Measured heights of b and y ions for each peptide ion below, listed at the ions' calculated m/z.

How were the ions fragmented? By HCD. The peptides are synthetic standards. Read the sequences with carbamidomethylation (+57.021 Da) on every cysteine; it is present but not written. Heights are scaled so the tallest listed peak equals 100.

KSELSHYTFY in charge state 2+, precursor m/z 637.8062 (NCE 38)
182.0812 | 72 <y1>
216.1343 | 7 <b2>
329.1496 | 52 <y2>
341.6796 | 35 <b6++>
345.1768 | 4 <b3>
423.2112 | 16 <b7++>
458.2609 | 6 <b4>
473.7351 | 19 <b8++>
545.2930 | 16 <b5>
547.2693 | 3 <b9++>
682.3519 | 100 <b6>
730.3195 | 8 <y5>
845.4152 | 17 <b7>
930.4356 | 4 <y7>
946.4629 | 16 <b8>
1093.5312 | 3 <b9>
1146.5103 | 4 <y9>

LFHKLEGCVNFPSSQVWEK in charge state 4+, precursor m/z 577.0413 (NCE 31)
147.1128 | 35 <y1>
261.1598 | 14 <b2>
276.1554 | 16 <y2>
384.7238 | 4 <b6++>
388.7005 | 2 <y6++>
398.2187 | 16 <b3>
413.2345 | 5 <b7++>
449.2289 | 8 <b11+++>
462.2347 | 55 <y3>
480.7429 | 58 <y8++>
493.2498 | 43 <b8++>
526.3137 | 5 <b4>
539.6012 | 2 <b14+++>
542.7841 | 40 <b9++>
554.2771 | 11 <y9++>
561.3031 | 41 <y4>
582.2874 | 4 <b15+++>
599.8055 | 100 <b10++>
639.3977 | 6 <b5>
673.3397 | 62 <b11++>
689.3617 | 15 <y5>
720.3508 | 5 <b18+++>
721.8661 | 4 <b12++>
765.3821 | 2 <b13++>
768.4403 | 9 <b6>
776.3937 | 49 <y6>
808.8981 | 4 <b14++>
863.4258 | 59 <y7>
872.9274 | 2 <b15++>
960.4785 | 61 <y8>
985.4924 | 8 <b8>
1084.5608 | 6 <b9>
1198.6038 | 5 <b10>
1345.6721 | 2 <b11>

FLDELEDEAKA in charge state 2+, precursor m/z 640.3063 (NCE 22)
218.1499 | 7 <y2>
261.1598 | 40 <b2>
289.1870 | 6 <y3>
376.1867 | 12 <b3>
418.2296 | 3 <y4>
505.2293 | 10 <b4>
510.2300 | 2 <y9++>
533.2566 | 10 <y5>
566.7720 | 3 <y10++>
595.7824 | 10 <b10++>
618.3134 | 9 <b5>
662.2991 | 22 <y6>
747.3560 | 4 <b6>
775.3832 | 20 <y7>
862.3829 | 3 <b7>
904.4258 | 15 <y8>
991.4255 | 3 <b8>
1019.4528 | 100 <y9>
1062.4626 | 13 <b9>
1132.5369 | 8 <y10>

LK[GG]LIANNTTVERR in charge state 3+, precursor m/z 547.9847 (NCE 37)
166.1137 | 3 <y2++>
175.1190 | 12 <y1>
331.2201 | 8 <y2>
356.2292 | 6 <b2>
438.2383 | 2 <y7++>
460.2627 | 1 <y3>
469.3133 | 5 <b3>
495.2598 | 6 <y8++>
530.7783 | 28 <y9++>
542.3115 | 3 <b9++>
559.3311 | 1 <y4>
587.3204 | 49 <y10++>
643.8624 | 100 <y11++>
660.3787 | 3 <y5>
761.4265 | 2 <y6>
764.9313 | 25 <y12++>
875.4694 | 1 <y7>
989.5123 | 2 <y8>
1060.5494 | 3 <y9>

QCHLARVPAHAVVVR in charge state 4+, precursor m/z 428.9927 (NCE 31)
175.1190 | 37 <y1>
274.1874 | 19 <y2>
289.0965 | 1 <b2>
340.7137 | 22 <y6++>
373.2558 | 88 <y3>
392.2438 | 11 <y11+++>
429.9384 | 16 <y12+++>
433.2267 | 2 <b7++>
472.3242 | 100 <y4>
475.6248 | 27 <y13+++>
517.2716 | 12 <b9++>
528.9683 | 7 <y14+++>
543.3613 | 95 <y5>
585.8011 | 4 <b10++>
587.8620 | 12 <y11++>
644.4041 | 14 <y12++>
680.4202 | 1 <y6>

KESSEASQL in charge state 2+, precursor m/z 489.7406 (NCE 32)
132.1019 | 86 <y1>
258.1448 | 13 <b2>
260.1605 | 15 <y2>
345.1768 | 14 <b3>
360.1639 | 13 <b7++>
432.2089 | 11 <b4>
561.2515 | 51 <b5>
632.2886 | 100 <b6>
719.3206 | 72 <b7>
847.3792 | 58 <b8>

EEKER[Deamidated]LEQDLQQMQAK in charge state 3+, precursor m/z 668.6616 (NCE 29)
147.1128 | 13 <y1>
218.1499 | 27 <y2>
259.0925 | 4 <b2>
346.2085 | 18 <y3>
367.1867 | 8 <y6++>
387.1874 | 1 <b3>
423.7287 | 8 <y7++>
458.2245 | 2 <b7++>
477.2490 | 45 <y4>
516.2300 | 7 <b4>
545.2715 | 8 <y9++>
579.7673 | 7 <b9++>
605.3076 | 68 <y5>
609.7928 | 3 <y10++>
636.3093 | 3 <b10++>
673.3151 | 6 <b5>
700.3386 | 3 <b11++>
733.3661 | 100 <y6>
786.3992 | 6 <b6>
846.4502 | 34 <y7>
873.4462 | 7 <y14++>
915.4418 | 8 <b7>
961.4772 | 54 <y8>
1089.5358 | 23 <y9>
1158.5273 | 15 <b9>
1218.5784 | 7 <y10>

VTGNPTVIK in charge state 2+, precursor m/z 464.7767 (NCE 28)
147.1128 | 5 <y1>
201.1234 | 30 <b2>
260.1969 | 5 <y2>
279.1865 | 1 <y5++>
359.2653 | 3 <y3>
372.1878 | 3 <b4>
415.2425 | 5 <y8++>
460.3130 | 1 <y4>
469.2405 | 5 <b5>
557.3657 | 37 <y5>
570.2882 | 4 <b6>
671.4086 | 9 <y6>
728.4301 | 100 <y7>
829.4778 | 69 <y8>

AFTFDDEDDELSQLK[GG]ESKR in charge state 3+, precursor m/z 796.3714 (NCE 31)
175.1190 | 18 <y1>
219.1128 | 46 <b2>
303.2139 | 4 <y2>
320.1605 | 21 <b3>
390.2459 | 15 <y3>
437.7589 | 2 <y6++>
519.2885 | 20 <y4>
545.3042 | 12 <y8++>
601.8462 | 4 <y9++>
666.3675 | 9 <y10++>
723.8810 | 17 <y11++>
761.4265 | 24 <y5>
781.3945 | 22 <y12++>
845.9158 | 23 <y13++>
874.5105 | 20 <y6>
903.4292 | 41 <y14++>
960.9427 | 100 <y15++>
1002.5691 | 12 <y7>
1034.4769 | 59 <y16++>
1085.0007 | 67 <y17++>
1089.6011 | 37 <y8>
1202.6852 | 10 <y9>
1331.7278 | 4 <y10>
1446.7546 | 5 <y11>